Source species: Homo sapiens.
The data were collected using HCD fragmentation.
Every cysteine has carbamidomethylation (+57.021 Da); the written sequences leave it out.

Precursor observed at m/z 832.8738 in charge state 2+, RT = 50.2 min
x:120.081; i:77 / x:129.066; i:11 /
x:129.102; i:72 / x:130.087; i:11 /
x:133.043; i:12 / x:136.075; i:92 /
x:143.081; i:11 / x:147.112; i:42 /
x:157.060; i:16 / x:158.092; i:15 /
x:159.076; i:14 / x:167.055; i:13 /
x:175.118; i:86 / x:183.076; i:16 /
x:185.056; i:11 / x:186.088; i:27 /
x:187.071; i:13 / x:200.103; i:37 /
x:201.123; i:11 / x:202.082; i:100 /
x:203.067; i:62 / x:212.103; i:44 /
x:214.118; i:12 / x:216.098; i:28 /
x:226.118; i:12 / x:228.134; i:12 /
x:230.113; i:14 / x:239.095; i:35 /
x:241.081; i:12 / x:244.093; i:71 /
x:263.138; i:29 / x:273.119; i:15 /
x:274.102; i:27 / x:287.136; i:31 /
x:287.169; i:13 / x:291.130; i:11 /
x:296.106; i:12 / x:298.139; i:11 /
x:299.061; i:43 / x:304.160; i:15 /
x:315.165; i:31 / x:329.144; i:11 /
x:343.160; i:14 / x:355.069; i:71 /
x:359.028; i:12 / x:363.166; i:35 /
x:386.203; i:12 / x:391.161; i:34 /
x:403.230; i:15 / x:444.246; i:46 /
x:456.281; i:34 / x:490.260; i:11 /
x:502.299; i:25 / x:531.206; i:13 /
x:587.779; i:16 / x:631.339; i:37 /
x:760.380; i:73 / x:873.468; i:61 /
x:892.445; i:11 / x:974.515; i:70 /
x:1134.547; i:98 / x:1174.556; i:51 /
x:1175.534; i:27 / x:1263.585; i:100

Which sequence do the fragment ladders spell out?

The neutral mass of the precursor (m/z 832.8738, 2+) is 1663.733 Da.

y series, C-terminal end first, starting from the mass of water plus a proton (19.018):
y1 175.118: +156.100 = R
y2 304.160: +129.042 = E
y3 403.230: +99.070 = V
y4 502.299: +99.069 = V
y5 631.339: +129.040 = E
y6 760.380: +129.041 = E
y7 873.468: +113.088 = L/I
y8 974.515: +101.047 = T
y9 1134.547: +160.032 = C(+57.02)
y10 1263.585: +129.038 = E
Final y -> MH+: 401.16 = residues not identified by this step

From a start of one proton (1.007), the b ions read from the N-terminal end:
b2 203.067: +202.060 = a gap (could be A + M, or D + S, in either order)
b3 274.102: +71.035 = A
b5 531.206: +257.104 = a gap (could be A + W, or E + Q, in either order)

b 274.102 plus y 1263.585 differs from the neutral mass plus two protons by 128.06 = Q

Combined: (202.060 Da)AQECTLEEVVER. These steps give only the mass of each gap. I and L are not distinguished.

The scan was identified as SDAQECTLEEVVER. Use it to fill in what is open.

202.060 = SD (calculated 202.059)
Total: 1663.736 Da calculated, 1663.733 Da from the precursor.

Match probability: 99%
Assignments: y1 = 175.12 | y2 = 304.16 | y3 = 403.23 | y4 = 502.30 | y5 = 631.34 | y6 = 760.38 | y7 = 873.47 | y8 = 974.52 | y9 = 1134.55 | y10 = 1263.59 | b2 = 203.07 | b3 = 274.10 | b5 = 531.21 | y1-NH3 = 158.09 | y2-NH3 = 287.14 | y3-NH3 = 386.20 | b2-H2O = 185.06 | AQE internal = 329.14 | imm. C(cam) = 133.04